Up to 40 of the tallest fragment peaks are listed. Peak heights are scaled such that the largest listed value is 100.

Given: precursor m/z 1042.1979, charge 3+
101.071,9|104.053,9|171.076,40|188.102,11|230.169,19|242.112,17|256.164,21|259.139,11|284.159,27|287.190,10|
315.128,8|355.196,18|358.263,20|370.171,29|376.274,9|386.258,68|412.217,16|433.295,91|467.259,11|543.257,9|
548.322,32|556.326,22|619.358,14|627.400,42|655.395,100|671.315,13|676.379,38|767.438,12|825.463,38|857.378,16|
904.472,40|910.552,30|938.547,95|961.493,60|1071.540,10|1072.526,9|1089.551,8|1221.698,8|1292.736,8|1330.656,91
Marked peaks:
  655.395 b5
  938.547 b8
  1330.656 y12
  433.295 y2
  386.258 b2
  961.493 y8
  627.400 a5
  904.472 y7
  171.076 P(ox)G internal
  676.379 y5
  825.463 b7
  548.322 y3
  910.552 a8
  370.171 P(ox)GAQ internal
  284.159 P(ox)GI internal
  556.326 b4
  358.263 a2
  230.169 whole tag
  355.196 P(ox)GLA internal
  242.112 P(ox)GA internal
  412.217 P(ox)GLAG internal
  619.358 y4
  287.190 b1
  1071.540 y9-H2O
  1072.526 y9-NH3
  376.274 y1
  543.257 P(ox)GLAGM internal
  104.053 immonium M
  101.071 immonium Q
  1089.551 y9
  1292.736 b12
  1221.698 b11
  315.128 QGE internal
Top hit: (tmt)-GVP(ox)GVP(ox)GIP(ox)GLAGMQGEP(ox)GAQGPMGADGK(tmt) (moderate)

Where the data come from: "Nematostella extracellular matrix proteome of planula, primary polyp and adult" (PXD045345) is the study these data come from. Source organism: Nematostella vectensis. Protein digestion was performed with trypsin. Recorded on Q Exactive.